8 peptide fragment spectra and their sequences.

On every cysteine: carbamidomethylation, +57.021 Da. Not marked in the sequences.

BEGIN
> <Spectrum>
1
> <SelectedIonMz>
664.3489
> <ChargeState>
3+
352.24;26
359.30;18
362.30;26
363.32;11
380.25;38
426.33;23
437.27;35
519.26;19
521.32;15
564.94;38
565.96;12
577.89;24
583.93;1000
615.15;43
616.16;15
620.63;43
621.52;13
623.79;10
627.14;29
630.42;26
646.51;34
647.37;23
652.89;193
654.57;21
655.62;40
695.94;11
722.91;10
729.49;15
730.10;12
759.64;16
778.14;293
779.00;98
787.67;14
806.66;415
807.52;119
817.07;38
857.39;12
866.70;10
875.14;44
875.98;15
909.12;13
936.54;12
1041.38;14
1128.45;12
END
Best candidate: LEHGPPTQATVTREDAIR
How sure: high
Runners-up: nothing close
Molecular formula: C84H139N27O29
Order not shown by the fragments: L1-E2, P5-T7, Q8-D15, A16-R18
Peak labels:
352.24 a3
362.30 b3-H2O
380.25 b3
437.27 b4
583.93 y16^3
630.42 y11^2
778.14 y14^2
806.66 y15^2
817.07 b15^2
875.14 y16^2

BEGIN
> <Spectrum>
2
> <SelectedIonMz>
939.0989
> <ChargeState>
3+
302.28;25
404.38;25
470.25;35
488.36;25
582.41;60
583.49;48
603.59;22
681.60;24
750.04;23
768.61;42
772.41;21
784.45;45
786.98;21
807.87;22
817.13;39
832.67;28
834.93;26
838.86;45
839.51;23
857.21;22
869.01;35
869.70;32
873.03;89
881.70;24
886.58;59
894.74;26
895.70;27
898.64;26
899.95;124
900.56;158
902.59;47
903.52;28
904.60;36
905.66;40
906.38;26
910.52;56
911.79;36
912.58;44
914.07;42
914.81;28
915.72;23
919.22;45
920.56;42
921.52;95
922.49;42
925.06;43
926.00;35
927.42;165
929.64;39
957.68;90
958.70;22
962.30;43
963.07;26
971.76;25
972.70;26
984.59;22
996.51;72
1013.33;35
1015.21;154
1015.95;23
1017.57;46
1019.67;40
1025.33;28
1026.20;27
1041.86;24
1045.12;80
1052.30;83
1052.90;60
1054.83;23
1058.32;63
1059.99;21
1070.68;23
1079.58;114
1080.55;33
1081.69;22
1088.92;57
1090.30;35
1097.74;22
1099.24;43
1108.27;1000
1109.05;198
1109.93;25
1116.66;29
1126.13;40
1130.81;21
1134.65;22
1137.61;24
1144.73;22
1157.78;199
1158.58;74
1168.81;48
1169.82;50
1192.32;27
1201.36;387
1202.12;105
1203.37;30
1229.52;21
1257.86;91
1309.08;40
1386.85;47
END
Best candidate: WDISVGEDDPEEVEQVKEQHYQR
How sure: fairly high
Runners-up: nothing close
Molecular formula: C121H179N33O45
Order not shown by the fragments: W1-D2, P10-R23
Peak labels:
899.95 y14^2
957.68 y15^2
1015.21 y16^2
1079.58 y17^2
1108.27 y18^2
1157.78 y19^2
1201.36 y20^2
1257.86 y21^2

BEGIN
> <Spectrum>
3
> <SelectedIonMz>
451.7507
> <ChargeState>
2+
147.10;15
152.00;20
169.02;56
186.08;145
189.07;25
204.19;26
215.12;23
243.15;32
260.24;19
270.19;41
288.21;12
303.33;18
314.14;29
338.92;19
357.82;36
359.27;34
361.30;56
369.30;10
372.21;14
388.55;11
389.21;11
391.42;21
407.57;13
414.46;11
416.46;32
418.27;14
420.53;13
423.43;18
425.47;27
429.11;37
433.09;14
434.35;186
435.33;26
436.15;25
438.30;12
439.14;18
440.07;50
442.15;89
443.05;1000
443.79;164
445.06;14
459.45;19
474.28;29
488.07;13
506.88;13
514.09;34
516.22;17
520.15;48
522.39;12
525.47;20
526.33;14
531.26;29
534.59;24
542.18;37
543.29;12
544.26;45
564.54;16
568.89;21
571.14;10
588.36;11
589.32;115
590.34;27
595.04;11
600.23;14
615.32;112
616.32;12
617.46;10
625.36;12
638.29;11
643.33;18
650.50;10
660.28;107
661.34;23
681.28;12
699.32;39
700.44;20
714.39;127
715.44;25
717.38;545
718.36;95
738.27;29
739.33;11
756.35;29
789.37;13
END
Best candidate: GQQDLTIK
How sure: high
Runners-up: nothing close
Molecular formula: C38H67N11O14
Order not shown by the fragments: G1-Q2, T6-I7
Peak labels:
169.02 b2-NH3
186.08 b2
243.15 y2-NH3
314.14 b3
359.27 y6^2
361.30 y3
429.11 b4
443.05 parent-H2O^2
474.28 y4
542.18 b5
543.29 b5 iso1
589.32 y5
590.34 y5 iso1
615.32 a6
699.32 y6-H2O
700.44 y6-H2O iso1
717.38 y6
718.36 y6 iso1
738.27 b7-H2O
756.35 b7

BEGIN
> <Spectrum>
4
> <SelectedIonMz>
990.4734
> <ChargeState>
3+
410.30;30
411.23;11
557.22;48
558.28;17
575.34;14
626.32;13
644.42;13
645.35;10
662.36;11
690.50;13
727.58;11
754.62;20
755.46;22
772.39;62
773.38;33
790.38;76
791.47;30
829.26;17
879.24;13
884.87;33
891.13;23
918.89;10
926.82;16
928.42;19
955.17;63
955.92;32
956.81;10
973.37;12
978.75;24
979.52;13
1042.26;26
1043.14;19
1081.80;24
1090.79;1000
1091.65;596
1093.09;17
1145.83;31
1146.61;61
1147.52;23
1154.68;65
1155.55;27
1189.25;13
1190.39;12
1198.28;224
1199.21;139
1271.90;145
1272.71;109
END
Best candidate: EGLQFSQPSSGPVFESSDASRPQVNYR
How sure: fairly high
Runners-up: nothing close
Molecular formula: C128H193N37O45
Order not shown by the fragments: E1-Q4, G11-R27
Peak labels:
410.30 b4-H2O
411.23 b4-H2O iso1
557.22 b5-H2O
558.28 b5-H2O iso1
772.39 b7-H2O
790.38 b7
791.47 b7 iso1
955.17 y17^2
1042.26 y19^2
1090.79 y20^2 or y9
1154.68 y21^2
1198.28 y22^2
1271.90 y23^2

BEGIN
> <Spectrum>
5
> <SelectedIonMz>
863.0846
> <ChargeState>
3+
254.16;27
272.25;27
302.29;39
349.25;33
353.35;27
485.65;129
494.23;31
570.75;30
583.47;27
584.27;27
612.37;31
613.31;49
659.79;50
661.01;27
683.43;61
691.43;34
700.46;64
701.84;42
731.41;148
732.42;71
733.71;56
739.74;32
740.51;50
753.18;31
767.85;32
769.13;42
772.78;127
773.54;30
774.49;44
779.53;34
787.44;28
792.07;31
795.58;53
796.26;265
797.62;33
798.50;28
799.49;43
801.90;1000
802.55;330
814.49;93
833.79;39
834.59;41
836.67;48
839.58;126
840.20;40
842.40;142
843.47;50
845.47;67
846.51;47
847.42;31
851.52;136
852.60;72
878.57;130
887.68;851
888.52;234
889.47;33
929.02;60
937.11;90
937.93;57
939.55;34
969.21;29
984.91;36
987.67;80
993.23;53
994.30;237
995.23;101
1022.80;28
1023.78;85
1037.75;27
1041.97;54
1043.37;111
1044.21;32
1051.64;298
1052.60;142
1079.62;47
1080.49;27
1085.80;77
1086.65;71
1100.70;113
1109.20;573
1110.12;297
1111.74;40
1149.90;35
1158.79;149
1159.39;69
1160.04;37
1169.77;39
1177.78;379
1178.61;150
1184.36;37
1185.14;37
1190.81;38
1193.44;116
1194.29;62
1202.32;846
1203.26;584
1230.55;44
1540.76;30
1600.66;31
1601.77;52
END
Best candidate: AISVDDNVPETESKDQKPVADDSK
How sure: high
Runners-up: nothing close
Molecular formula: C107H175N29O45
Order not shown by the fragments: A1-I2, P9-E10, T11-S13, K14-D15, Q16-K17, P18-D21, S23-K24
Peak labels:
254.16 b3-H2O
272.25 b3
349.25 y3
731.41 y7
732.42 y7 iso1
772.78 y21^3
774.49 y14^2
796.26 b8-H2O or y22-NH3^3
801.90 y22^3
814.49 b8
842.40 y8-NH3
843.47 y8-NH3 iso1
878.57 y16-H2O^2
887.68 y16^2
937.11 y17^2
987.67 y9
994.30 y18^2
1051.64 y19^2
1109.20 y20^2
1158.79 y21^2
1177.78 b22^2
1193.44 y22-H2O^2 or y22-NH3^2
1202.32 y22^2
1230.55 y11
1600.66 b15

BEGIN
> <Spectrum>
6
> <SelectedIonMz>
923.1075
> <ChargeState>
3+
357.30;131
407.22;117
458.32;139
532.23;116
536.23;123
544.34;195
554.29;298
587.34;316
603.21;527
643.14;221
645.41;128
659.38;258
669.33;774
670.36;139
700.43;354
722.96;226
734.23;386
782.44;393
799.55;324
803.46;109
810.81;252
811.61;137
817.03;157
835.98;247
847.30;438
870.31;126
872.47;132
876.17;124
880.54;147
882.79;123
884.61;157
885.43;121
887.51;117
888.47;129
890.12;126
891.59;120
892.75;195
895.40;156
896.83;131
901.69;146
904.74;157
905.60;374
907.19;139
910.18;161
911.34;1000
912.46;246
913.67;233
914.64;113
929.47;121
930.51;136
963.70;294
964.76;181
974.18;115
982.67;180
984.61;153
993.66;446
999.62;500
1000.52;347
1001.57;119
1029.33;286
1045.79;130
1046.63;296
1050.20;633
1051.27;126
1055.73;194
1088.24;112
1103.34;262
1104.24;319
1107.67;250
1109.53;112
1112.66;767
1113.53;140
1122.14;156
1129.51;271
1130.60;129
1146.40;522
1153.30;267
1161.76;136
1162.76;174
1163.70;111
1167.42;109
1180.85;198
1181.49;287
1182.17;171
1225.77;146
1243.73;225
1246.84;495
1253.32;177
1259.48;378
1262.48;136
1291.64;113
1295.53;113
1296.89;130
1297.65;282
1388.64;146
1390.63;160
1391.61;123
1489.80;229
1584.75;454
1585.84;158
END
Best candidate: IMSIVDPNNSGYVTFEAFLDFMTR
How sure: high
Runners-up: nothing close
Molecular formula: C125H187N29O38S2
Order not shown by the fragments: I1-M2, S3-V5, P7-N8, S10-Y12, T14-F15, T23-R24
Peak labels:
407.22 y3
544.34 b5
554.29 y4
659.38 b6
669.33 y5
670.36 y5 iso1
782.44 y6
870.31 b8
884.61 b16^2
892.75 y15^2
929.47 y7
984.61 b9 or b18-H2O^2
993.66 b18^2
1050.20 b19^2
1107.67 b20^2
1112.66 y19^2
1129.51 y9
1130.60 y9 iso1
1246.84 b22^2
1262.48 y22^2
1291.64 b12
1390.63 b13
1391.61 b13 iso1

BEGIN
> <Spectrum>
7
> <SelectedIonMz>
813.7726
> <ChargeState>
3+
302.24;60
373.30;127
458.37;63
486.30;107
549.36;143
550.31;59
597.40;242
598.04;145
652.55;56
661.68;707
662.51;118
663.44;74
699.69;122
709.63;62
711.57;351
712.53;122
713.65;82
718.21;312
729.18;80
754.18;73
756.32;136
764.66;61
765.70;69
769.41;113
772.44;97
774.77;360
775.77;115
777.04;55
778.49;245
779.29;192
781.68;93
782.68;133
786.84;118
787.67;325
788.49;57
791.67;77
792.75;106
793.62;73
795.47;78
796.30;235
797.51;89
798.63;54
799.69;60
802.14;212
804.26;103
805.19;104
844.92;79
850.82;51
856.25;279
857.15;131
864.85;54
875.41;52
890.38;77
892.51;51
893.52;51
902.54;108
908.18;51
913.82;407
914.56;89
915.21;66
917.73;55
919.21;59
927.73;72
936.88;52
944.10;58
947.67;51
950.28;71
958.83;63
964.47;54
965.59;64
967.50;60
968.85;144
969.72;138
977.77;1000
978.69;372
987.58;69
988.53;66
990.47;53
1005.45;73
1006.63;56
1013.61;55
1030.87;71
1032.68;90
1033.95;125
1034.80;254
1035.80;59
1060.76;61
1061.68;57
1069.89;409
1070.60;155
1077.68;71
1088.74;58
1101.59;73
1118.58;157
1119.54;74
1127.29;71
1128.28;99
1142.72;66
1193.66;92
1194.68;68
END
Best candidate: WDAIQDYLIKPEQQPVILNR
How sure: high
Runners-up: nothing close
Molecular formula: C112H175N29O32
Order not shown by the fragments: Q5-D6, P11-E12, P15-R20
Peak labels:
302.24 b2
373.30 b3
486.30 b4
597.40 y10^2 or y5-NH3
661.68 y11^2
711.57 y6
712.53 y6 iso1
718.21 y12^2
729.18 b6
774.77 y13^2
856.25 y14^2 or b14-H2O^2
892.51 b7
913.82 y15^2 or b15^2
967.50 y8
977.77 y16^2
1005.45 b8
1006.63 b8 iso1
1033.95 y17^2
1069.89 y18^2
1118.58 b9
1119.54 b9 iso1
1127.29 y19^2
1193.66 y10
1194.68 y10 iso1

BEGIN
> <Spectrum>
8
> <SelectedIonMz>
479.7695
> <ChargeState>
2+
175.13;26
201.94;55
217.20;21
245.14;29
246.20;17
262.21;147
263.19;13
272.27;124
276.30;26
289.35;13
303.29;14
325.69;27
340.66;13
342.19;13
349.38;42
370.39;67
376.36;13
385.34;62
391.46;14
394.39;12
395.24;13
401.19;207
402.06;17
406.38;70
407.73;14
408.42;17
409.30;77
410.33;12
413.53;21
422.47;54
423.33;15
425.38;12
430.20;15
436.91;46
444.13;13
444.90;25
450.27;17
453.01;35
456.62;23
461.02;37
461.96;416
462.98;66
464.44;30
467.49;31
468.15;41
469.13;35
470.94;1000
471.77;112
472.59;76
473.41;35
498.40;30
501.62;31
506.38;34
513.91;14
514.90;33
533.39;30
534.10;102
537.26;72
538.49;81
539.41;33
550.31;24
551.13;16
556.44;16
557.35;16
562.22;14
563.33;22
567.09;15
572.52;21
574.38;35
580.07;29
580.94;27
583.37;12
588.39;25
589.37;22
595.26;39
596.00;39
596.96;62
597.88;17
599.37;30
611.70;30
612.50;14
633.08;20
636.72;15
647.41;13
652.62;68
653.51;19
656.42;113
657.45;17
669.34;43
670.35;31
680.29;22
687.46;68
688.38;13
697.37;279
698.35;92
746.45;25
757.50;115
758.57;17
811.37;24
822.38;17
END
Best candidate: NSTGTLIPR
How sure: high
Runners-up: nothing close
Molecular formula: C40H71N13O14
Order not shown by the fragments: N1-S2
Peak labels:
175.13 y1
272.27 y2
385.34 y3
470.94 parent-H2O^2
498.40 y4
574.38 b6
599.37 y5
656.42 y6
657.45 y6 iso1
669.34 b7-H2O
687.46 b7
688.38 b7 iso1
757.50 y7
758.57 y7 iso1

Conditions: The sample was sourced from Magallana gigas. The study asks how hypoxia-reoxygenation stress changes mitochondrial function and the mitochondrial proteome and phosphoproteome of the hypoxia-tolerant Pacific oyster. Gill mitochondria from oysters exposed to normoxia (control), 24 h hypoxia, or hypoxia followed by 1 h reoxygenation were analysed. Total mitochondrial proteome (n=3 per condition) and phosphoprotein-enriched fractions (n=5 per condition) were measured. The proteins were cleaved with trypsin. The fragment scans are low resolution (about ±0.5 m/z).